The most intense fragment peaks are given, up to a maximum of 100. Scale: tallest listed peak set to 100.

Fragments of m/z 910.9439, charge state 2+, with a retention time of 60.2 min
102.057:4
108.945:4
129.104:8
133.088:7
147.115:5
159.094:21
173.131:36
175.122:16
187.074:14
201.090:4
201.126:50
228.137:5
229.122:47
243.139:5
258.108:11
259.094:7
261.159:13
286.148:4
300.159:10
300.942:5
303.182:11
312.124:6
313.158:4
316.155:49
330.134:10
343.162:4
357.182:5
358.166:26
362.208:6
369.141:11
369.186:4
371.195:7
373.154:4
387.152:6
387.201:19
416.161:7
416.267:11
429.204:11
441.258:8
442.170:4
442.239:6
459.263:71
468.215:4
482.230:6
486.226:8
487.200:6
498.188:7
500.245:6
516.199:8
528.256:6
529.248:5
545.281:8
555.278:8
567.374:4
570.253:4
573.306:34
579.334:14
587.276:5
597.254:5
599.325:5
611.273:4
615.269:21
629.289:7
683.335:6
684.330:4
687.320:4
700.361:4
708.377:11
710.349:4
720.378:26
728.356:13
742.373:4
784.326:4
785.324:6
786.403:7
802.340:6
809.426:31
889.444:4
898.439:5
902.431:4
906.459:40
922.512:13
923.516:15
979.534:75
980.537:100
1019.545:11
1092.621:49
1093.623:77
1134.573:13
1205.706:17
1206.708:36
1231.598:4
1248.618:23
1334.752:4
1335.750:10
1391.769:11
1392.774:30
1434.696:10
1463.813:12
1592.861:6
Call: SLDAWNDIWFNPTNK
Match confidence: high, 99%
Other contenders: n/a
Calculated monoisotopic mass: 1819.8529 Da | Mass error: +11.1 ppm | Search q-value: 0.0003 | Protein: Antibiotic biosynthesis monooxygenase (MX635_06040, A0AAW8R9D4) | Protein positions: 73-87 | Stretches of unproven order: S1-L2
Fragment annotation: 147.115 -> y1, 261.159 -> y2, 362.208 -> y3, 459.263 -> y4, 573.306 -> y5, 720.378 -> y6, 906.459 -> y7, 1019.545 -> y8, 1134.573 -> y9, 1248.618 -> y10, 1434.696 -> y11, 201.126 -> b2, 316.155 -> b3, 687.320 -> b6, 802.340 -> b7, 129.104 -> y1-H2O, 442.239 -> y4-NH3, 1231.598 -> y10-NH3, 369.186 -> b4-H2O, 785.324 -> b7-NH3, 173.131 -> a2, 902.431 -> p-NH3++, 300.159 -> internal-LDA, 373.154 -> internal-DAW, 416.161 -> internal-WND, 487.200 -> internal-DAWN, 529.248 -> internal-WNDI, 159.094 -> imm(W)
Likely co-fragmented peptide: VEEAGEILGLTEYLQR, 2+, precursor 910.49. Ions: 175.122 -> y1, 229.122 -> b2, 303.182 -> y2, 358.166 -> b3, 416.267 -> y3, 429.204 -> b4, 486.226 -> b5, 579.334 -> y4, 615.269 -> b6, 708.377 -> y5, 728.356 -> b7, 809.426 -> y6, 922.512 -> y7, 979.534 -> y8, 1092.621 -> y9, 1205.706 -> y10, 1334.752 -> y11, 1391.769 -> y12

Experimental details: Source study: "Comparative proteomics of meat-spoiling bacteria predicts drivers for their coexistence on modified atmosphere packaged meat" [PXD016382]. Recorded for this sample: material: bacterial cells; medium: meat simulation medium; time: exponential growth phase. Digestion protease: trypsin. Spectra were recorded on Q Exactive HF-X using HCD fragmentation.